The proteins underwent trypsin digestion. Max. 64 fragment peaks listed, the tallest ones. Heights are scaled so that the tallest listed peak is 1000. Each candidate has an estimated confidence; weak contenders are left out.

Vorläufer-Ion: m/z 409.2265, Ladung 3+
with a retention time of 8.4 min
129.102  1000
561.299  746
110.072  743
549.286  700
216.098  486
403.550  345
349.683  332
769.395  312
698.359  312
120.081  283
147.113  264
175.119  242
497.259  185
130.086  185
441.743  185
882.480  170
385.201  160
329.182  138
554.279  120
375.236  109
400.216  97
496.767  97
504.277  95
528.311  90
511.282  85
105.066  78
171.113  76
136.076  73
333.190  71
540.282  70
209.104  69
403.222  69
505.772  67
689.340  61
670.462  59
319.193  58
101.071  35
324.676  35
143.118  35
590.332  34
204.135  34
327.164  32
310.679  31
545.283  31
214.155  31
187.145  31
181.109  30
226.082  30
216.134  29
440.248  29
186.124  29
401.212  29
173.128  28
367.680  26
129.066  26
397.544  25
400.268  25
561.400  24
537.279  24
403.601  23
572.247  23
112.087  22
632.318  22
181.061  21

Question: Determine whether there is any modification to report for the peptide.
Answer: No, nothing to report.

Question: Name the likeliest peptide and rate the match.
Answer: KSQIAHGETVR, probability 99%

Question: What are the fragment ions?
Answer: 175.119 y_1+; 375.236 y_3+; 504.277 y_4+; 561.299 y_5+; 698.359 y_6+; 349.683 y_6++; 769.395 y_7+; 385.201 y_7++; 882.480 y_8+; 441.743 y_8++; 505.772 y_9++; 549.286 y_10++; 216.134 b_2+; 528.311 b_5+; 333.190 b_6++; 496.767 y_9-H2O++; 497.259 y_9-NH3++; 540.282 y_10-H2O++; 327.164 b_3-NH3+; 440.248 b_4-NH3+; 511.282 b_5-NH3+; 324.676 b_6-NH3++; 403.222 parent-H2O+++; 403.550 parent-NH3+++; 181.109 internal AH-CO; 209.104 internal AH; 216.098 internal SQ; 329.182 internal SQI; 400.216 internal SQIA; 101.071 imm(Q); 110.072 imm(H); 112.087 imm(R-NH3)

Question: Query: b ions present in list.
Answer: b2, b5 and b6.

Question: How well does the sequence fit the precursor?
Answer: The calculated m/z is 409.2264, so the error is +0.2 ppm.